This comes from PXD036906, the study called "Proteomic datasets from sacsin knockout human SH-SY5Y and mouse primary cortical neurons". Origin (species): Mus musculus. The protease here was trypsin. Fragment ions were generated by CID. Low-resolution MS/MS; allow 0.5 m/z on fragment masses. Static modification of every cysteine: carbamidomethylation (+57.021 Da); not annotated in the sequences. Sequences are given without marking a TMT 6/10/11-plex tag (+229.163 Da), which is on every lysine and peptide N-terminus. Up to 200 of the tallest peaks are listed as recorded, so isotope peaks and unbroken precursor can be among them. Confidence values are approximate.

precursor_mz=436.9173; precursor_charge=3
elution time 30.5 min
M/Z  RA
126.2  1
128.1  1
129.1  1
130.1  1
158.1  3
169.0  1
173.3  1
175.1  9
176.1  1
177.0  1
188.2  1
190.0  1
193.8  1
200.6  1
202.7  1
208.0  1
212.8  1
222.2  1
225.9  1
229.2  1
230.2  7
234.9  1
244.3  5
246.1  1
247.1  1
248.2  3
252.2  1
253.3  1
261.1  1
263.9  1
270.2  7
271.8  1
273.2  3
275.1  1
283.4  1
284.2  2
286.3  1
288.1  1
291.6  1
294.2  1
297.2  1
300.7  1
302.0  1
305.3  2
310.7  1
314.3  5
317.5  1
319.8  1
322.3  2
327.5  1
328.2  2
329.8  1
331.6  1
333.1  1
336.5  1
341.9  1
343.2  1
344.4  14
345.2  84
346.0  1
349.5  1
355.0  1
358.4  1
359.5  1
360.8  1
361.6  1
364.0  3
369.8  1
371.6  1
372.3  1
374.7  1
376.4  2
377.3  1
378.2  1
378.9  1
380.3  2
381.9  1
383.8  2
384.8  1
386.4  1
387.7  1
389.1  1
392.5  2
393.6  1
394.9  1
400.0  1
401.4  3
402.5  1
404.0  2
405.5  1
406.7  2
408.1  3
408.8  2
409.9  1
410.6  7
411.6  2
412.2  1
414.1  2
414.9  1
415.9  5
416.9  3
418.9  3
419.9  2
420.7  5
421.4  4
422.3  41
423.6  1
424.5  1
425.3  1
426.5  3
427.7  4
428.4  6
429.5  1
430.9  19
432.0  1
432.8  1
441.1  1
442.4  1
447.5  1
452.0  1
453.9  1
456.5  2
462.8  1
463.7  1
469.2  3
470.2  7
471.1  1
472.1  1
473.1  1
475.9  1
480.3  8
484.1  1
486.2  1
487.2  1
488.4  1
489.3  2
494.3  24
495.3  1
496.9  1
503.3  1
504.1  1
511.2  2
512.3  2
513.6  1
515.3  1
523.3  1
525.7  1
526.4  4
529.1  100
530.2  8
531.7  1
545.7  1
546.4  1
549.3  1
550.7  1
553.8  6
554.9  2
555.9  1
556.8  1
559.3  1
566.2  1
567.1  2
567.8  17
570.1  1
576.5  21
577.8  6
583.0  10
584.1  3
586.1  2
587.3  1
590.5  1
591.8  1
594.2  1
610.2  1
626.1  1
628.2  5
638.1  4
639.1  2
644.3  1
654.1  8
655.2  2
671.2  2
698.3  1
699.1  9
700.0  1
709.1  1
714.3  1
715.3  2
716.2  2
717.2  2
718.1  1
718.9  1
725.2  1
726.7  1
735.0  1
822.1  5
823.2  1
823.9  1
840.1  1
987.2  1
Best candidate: RTPAAGGFFR
ID confidence: 99%
Runners-up: -
Modifications: only the fixed ones
Formula: C57[13C]4H94N17[15N]O14
Calculated mass: 1307.7301 Da
Precursor mass error: -0.1 ppm
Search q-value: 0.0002
Protein: Junctophilin-4 (Jph4, Q80WT0)
Observed mass: 1307.730 Da
Peak assignments: {"175.1": "y1", "420.7": "b7^2", "430.9": "precursor-H2O^3", "470.2": "b2-NH3", "471.1": "b2-NH3+i", "494.3": "b8^2", "567.8": "b9^2", "583.0": "y5", "654.1": "y6", "655.2": "y6+i"}